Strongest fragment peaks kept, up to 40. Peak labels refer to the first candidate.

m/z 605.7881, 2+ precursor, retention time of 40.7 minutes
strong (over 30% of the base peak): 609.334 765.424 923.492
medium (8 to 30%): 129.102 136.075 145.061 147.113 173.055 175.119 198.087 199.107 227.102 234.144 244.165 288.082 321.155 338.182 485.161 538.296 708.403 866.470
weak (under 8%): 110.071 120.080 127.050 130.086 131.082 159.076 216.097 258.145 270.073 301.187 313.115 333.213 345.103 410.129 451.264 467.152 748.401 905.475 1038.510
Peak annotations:
175.119: y1
338.182: y2
451.264: y3
538.296: y4
609.334: y5
708.403: y6
765.424: y7
866.470: y8
923.492: y9
1038.510: y10
173.055: b2
288.082: b3
345.103: b4
321.155: y2-NH3
748.401: y7-NH3
905.475: y9-H2O
270.073: b3-H2O
485.161: b6-H2O
145.061: a2
131.082: int. GT-CO
159.076: int. GT
198.087: int. GTG-H2O
216.097: int. GTG
258.145: int. TGV
136.075: Y immonium
Possible sequences:
  N[Deamidated]GDGTGVASIYR (firm)
Mods: deamidation on N1 | Calculated mass: 1209.5626 Da | Error: -0.8 ppm | Backbone bonds with an ion: 10 of 11 | Source protein: Peptidyl-prolyl cis-trans isomerase H (PPIH, O43447) | Residues: 81-92 | Protein's organism: Homo sapiens | Neutral mass: 1209.562 Da | Residues the ladder does not order: N1-G2

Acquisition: Biological source: Homo sapiens. The sample: clinical group: histologically normal; time: adult; material: B cells; extract: basic reversed-phase peptide fractionation; method: basic reversed-phase fractionation, LTQ Orbitrap Elite; fraction: 21. These are HCD spectra.